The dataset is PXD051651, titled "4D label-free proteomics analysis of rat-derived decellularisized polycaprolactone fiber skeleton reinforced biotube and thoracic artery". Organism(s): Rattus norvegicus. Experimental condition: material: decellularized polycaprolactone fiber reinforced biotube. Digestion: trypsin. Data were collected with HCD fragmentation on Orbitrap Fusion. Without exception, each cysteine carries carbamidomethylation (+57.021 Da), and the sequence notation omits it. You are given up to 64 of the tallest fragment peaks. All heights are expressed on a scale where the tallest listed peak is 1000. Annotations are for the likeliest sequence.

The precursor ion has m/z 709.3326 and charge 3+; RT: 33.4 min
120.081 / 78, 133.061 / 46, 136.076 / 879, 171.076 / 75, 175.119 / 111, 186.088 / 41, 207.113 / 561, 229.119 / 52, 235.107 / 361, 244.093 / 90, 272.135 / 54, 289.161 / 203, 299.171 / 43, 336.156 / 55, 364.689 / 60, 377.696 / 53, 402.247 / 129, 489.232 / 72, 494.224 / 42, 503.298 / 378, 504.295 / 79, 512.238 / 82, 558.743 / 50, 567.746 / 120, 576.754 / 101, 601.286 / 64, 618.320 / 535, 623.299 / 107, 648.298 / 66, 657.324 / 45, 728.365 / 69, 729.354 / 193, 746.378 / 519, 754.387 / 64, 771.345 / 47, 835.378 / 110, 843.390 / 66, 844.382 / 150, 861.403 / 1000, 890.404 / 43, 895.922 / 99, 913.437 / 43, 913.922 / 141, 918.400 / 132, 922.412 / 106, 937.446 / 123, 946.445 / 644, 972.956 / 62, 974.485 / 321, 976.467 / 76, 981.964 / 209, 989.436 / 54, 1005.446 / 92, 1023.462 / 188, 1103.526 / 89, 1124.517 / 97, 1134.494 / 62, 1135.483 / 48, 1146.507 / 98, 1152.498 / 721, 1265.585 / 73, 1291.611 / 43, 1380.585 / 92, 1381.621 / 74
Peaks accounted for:
136.08	immonium Y
175.12	y1
207.11	a2
229.12	internal ID
235.11	b2
244.09	internal DQ
272.14	y2-NH3
289.16	y2
336.16	b3
364.69	y6-H2O^2
402.25	y3
503.30	y4
512.24	b9^2
567.75	b10-H2O^2
576.75	b10^2
601.29	y5-NH3
618.32	y5
623.30	b5
728.37	y6-H2O
729.35	y6-NH3
746.38	y6
835.38	b7
843.39	y7-H2O
844.38	y7-NH3
861.40	y7
895.92	y15^2
922.41	b8
937.45	y16-H2O^2
946.45	y16^2
972.96	y17-H2O^2
974.49	y8
981.96	y17^2
1005.45	b9-H2O
1023.46	b9
1103.53	y9
1134.49	b10-H2O
1135.48	b10-NH3
1152.50	b10
1265.59	b11
1291.61	y11
Best hit: YATMRPDSTEIDQDTINR
ID confidence: 0.99
Other possibilities: -
Modifications: none; Molecular formula: C87H140N26O34S; Theoretical neutral mass: 2124.9746 Da; Mass error: +0.6 ppm; Bond coverage: 15 of 17; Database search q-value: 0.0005; Species: Rattus norvegicus; Neutral mass: 2124.976 Da; Termini: one end was not made by the enzyme; Stretches of unproven order: M4-R5, P6-D7